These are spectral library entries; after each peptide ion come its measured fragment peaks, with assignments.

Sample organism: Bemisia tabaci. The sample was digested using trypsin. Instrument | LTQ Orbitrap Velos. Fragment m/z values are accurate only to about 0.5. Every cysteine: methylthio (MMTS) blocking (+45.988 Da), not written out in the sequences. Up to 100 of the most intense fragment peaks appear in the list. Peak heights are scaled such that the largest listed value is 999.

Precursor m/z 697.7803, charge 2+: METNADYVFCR
233.19, 31 (a2) | 261.17, 99 (b2) | 262.18, 14
324.42, 76 | 362.41, 56 | 385.43, 19
391.32, 13 | 398.48, 14 | 402.38, 14
454.34, 26 | 458.26, 19 | 459.25, 24 (b4-NH3)
471.27, 372 (y3) | 472.25, 58 (y3 M+1) | 476.24, 21 (b4)
496.30, 16 | 502.27, 13 | 512.26, 15
513.19, 15 | 514.24, 41 | 529.19, 29 (b5-H2O)
530.16, 60 (b5-NH3) | 547.14, 117 (b5) | 548.15, 19 (b5 M+1)
550.28, 17 | 558.90, 122 (y9-H2O++) | 567.82, 124 (y9++)
570.21, 203 (y4) | 571.23, 46 (y4 M+1) | 584.36, 15
627.26, 29 | 632.34, 29 (y10++) | 638.18, 17
644.26, 30 (b6-H2O) | 645.23, 52 (b6-NH3) | 646.36, 26 (b6-NH3 M+1)
647.47, 19 | 648.39, 20 | 656.02, 12
657.18, 26 | 662.25, 102 (b6) | 663.27, 19 (b6 M+1)
664.48, 19 | 665.57, 24 | 666.66, 23
667.35, 30 | 669.85, 15 | 671.23, 31
673.65, 21 | 674.41, 18 | 677.54, 14
680.11, 246 | 680.91, 72 | 682.24, 16
686.51, 26 | 688.87, 999 (p-H2O++) | 689.76, 28
733.28, 214 (y5) | 734.41, 82 (y5 M+1) | 739.09, 15
768.38, 42 | 769.47, 15 | 780.32, 25
790.29, 15 | 797.09, 19 | 805.66, 15
807.35, 18 | 808.26, 51 (b7-NH3) | 809.40, 25 (b7-NH3 M+1)
825.32, 46 (b7) | 826.31, 15 (b7 M+1) | 848.25, 402 (y6)
849.28, 133 (y6 M+1) | 852.35, 20 | 867.03, 13
873.85, 22 | 881.40, 30 | 882.30, 13
889.26, 24 | 906.23, 31 (b8-H2O) | 907.24, 62 (b8-NH3)
908.29, 18 (b8-NH3 M+1) | 919.29, 189 (y7) | 920.28, 68 (y7 M+1)
924.31, 91 (b8) | 925.27, 35 (b8 M+1) | 1010.40, 17
1033.27, 145 (y8) | 1034.23, 68 (y8 M+1) | 1053.27, 15
1054.36, 16 | 1071.26, 32 (b9) | 1117.26, 45
1118.27, 13 | 1134.30, 459 (y9) | 1135.32, 184 (y9 M+1)
1220.24, 13 | 1263.28, 24 | 1264.38, 19
1274.43, 17
Chance of being right: 99%

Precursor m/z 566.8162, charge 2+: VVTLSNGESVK
171.20, 42 (a2) | 199.17, 84 (b2) | 227.24, 32
244.28, 49 | 282.48, 31 | 300.52, 44
333.53, 31 | 374.51, 25 | 385.52, 25
395.52, 53 | 413.45, 38 | 451.50, 27
452.46, 23 | 458.86, 53 | 464.50, 37
467.88, 181 (y9++) | 474.59, 41 | 482.35, 31 (b5-H2O)
484.58, 52 | 485.29, 36 | 486.15, 44
492.71, 26 | 493.49, 40 | 500.32, 25 (b5)
501.99, 191 | 503.05, 63 | 515.41, 23
516.33, 27 | 517.34, 32 | 519.27, 43 (y5)
522.29, 35 | 523.31, 31 | 527.46, 25
534.15, 36 | 535.51, 28 | 536.38, 27
538.37, 37 | 539.49, 57 | 540.27, 24
540.93, 23 | 544.05, 32 | 544.94, 36
546.09, 55 | 548.13, 118 | 549.07, 249
550.20, 97 | 551.07, 28 | 552.05, 51
553.33, 25 | 554.47, 156 | 555.07, 156
556.05, 36 | 557.07, 435 | 557.83, 999 (p-H2O++)
558.80, 23 | 560.09, 24 | 605.17, 23
606.30, 23 | 616.28, 25 (y6-NH3) | 629.31, 23
633.33, 86 (y6) | 640.44, 26 | 647.22, 27
668.54, 24 | 671.57, 26 | 700.51, 33
701.39, 45 | 702.42, 38 | 707.19, 46
718.31, 30 | 719.55, 28 | 720.34, 267 (y7)
721.35, 27 (y7 M+1) | 726.61, 39 | 727.51, 34
732.05, 104 | 735.92, 663 | 736.86, 153
744.41, 34 | 750.56, 28 | 758.40, 44
759.45, 23 | 768.28, 28 | 772.39, 35
775.68, 42 | 776.43, 34 | 784.76, 36
785.53, 37 | 792.52, 46 | 833.38, 108 (y8)
849.31, 42 | 886.36, 23 | 887.34, 92 (b9)
888.33, 46 (b9 M+1) | 905.32, 26 | 934.39, 563 (y9)
935.38, 54 (y9 M+1) | 962.35, 27 | 986.37, 37
1002.37, 27
Chance of being right: 99%

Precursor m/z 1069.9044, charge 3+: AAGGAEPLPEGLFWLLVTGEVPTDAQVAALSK
347.56, 19 | 387.40, 22 | 418.63, 14
457.42, 27 | 489.37, 19 | 588.42, 18
656.04, 14 | 667.31, 71 (b8) | 699.20, 20
714.57, 14 | 754.36, 16 | 755.59, 57
756.47, 35 | 787.44, 17 | 799.46, 19
800.45, 17 | 803.60, 15 | 811.92, 59 (b16++)
812.55, 97 | 850.54, 26 | 861.66, 258 (b17++)
862.53, 23 | 902.61, 19 | 903.60, 27
912.16, 134 (b18++) | 912.96, 20 | 930.63, 14
931.40, 25 (b19-H2O++) | 932.12, 88 | 941.18, 12
948.83, 19 | 957.14, 18 | 991.08, 19
999.02, 15 | 1003.42, 20 | 1004.84, 58 (b20++)
1005.58, 113 | 1022.68, 20 | 1027.37, 32
1040.77, 26 | 1045.29, 25 | 1046.12, 21
1048.47, 29 | 1053.29, 41 | 1054.66, 666 (b21++)
1055.48, 211 | 1058.08, 16 | 1082.44, 23 (y11-H2O)
1100.46, 999 (y11) | 1101.47, 400 (y11 M+1) | 1102.48, 110
1103.29, 14 | 1153.79, 16 | 1195.42, 18
1199.49, 112 (y12) | 1200.52, 87 (y12 M+1) | 1210.74, 54
1211.60, 38 | 1265.67, 17 | 1266.64, 31
1271.52, 23 | 1285.81, 14 | 1328.53, 46 (y13)
1329.60, 28 (y13 M+1) | 1342.48, 17 | 1343.61, 34
1351.72, 13 | 1360.23, 53 (b27++) | 1367.48, 15
1368.13, 32 | 1376.99, 21 | 1385.45, 49 (y14)
1386.58, 36 | 1387.60, 12 | 1395.26, 27
1396.25, 88 | 1397.45, 30 | 1413.60, 20
1423.45, 12 | 1431.44, 107 (b29++) | 1441.52, 44
1486.62, 20 | 1487.84, 139 (b30++) | 1488.56, 70
1489.26, 14 | 1505.36, 14 | 1509.60, 31 (b15)
1510.59, 49 | 1511.83, 14 | 1531.89, 24
1534.37, 12 | 1553.77, 31 | 1578.90, 13
1623.61, 18 | 1624.70, 14 | 1651.90, 13
1652.71, 38 | 1721.73, 39 (b17) | 1722.69, 63
1780.80, 18
Chance of being right: 99%